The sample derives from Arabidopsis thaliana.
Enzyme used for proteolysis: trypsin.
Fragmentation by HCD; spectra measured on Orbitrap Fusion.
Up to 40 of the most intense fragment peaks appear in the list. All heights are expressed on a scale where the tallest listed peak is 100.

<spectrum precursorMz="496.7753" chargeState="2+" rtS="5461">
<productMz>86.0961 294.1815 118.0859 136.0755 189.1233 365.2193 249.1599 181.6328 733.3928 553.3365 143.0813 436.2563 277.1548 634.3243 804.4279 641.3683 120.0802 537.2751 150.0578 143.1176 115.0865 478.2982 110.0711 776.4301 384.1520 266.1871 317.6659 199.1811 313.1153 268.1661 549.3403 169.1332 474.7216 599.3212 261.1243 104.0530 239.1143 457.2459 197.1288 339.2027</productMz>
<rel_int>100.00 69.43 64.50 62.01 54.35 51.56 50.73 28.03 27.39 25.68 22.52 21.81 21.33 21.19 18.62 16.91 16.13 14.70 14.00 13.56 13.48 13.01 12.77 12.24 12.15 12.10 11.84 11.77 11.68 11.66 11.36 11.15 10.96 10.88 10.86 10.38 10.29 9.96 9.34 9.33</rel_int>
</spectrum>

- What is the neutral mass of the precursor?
  Taking the proton mass 1.00728 off the m/z and then multiplying by 2 gives 991.536 Da.

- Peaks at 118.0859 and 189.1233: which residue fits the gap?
  Gap: 71.0374 | Match: alanine (A) | Residue mass: 71.0371

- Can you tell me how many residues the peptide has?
  9 amino acid residues.

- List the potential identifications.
  1) LYYPPVAAV (very strong, 99%)

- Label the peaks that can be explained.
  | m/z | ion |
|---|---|
| 118.09 | y1 |
| 189.12 | y2 |
| 553.34 | y6 |
| 277.15 | b2 |
| 537.28 | b4 |
| 634.32 | b5 |
| 733.39 | b6 |
| 804.43 | b7 |
| 249.16 | a2 |
| 776.43 | a7 |
| 115.09 | internal-AA-CO |
| 143.08 | internal-AA |
| 169.13 | internal-PV-CO |
| 197.13 | internal-PV |
| 261.12 | internal-YP |
| 268.17 | internal-PVA |
| 294.18 | internal-PPV |
| 339.20 | internal-PVAA |
| 365.22 | internal-PPVA |
| 436.26 | internal-PPVAA |
| 457.25 | internal-YPPV |
| 86.10 | imm(L/I) |
| 136.08 | imm(Y) |

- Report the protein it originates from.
  Protoporphyrinogen oxidase 1, chloroplastic (PPOX1, P55826), residues 360 to 368; the same sequence is also encoded elsewhere (other genes: 1).

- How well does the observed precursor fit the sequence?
  Taking 496.7762 as the calculated m/z, the error equals -1.8 ppm.